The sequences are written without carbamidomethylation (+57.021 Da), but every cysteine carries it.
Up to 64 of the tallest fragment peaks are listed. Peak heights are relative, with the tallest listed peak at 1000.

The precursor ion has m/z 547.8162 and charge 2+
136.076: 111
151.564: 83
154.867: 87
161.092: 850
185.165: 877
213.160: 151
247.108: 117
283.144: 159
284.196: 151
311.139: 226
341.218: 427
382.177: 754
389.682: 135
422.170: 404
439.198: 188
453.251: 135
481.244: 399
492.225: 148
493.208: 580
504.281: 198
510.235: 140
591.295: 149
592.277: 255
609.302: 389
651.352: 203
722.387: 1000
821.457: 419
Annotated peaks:
m/z 136.076: imm(Y)
m/z 161.092: y2
m/z 185.165: a2
m/z 213.160: b2
m/z 283.144: int YF-CO
m/z 284.196: int AVI
m/z 311.139: int YF
m/z 341.218: b3
m/z 382.177: int YFA
m/z 439.198: int QYF
m/z 481.244: int YFAV
m/z 504.281: b4
m/z 510.235: int QYFA
m/z 651.352: b5
m/z 722.387: b6
m/z 821.457: b7
Possible identities: {"VIQYFAVIAA": "confident, 99%"}
Chemical formula: C54H83N11O13; Calculated mass: 1093.6172 Da; Precursor mass error: +0.6 ppm; Intensity explained: 72%; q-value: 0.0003; Protein: Myosin-7 (Myh7, Q91Z83); Precursor neutral mass: 1093.618 Da

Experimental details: The sample was obtained from Mus musculus. Sample conditions: material: soleus muscle fiber sarcoplasm, laser-microdissected; extract: tryptic digest. The peptides result from digestion with trypsin. The data come from Q Exactive.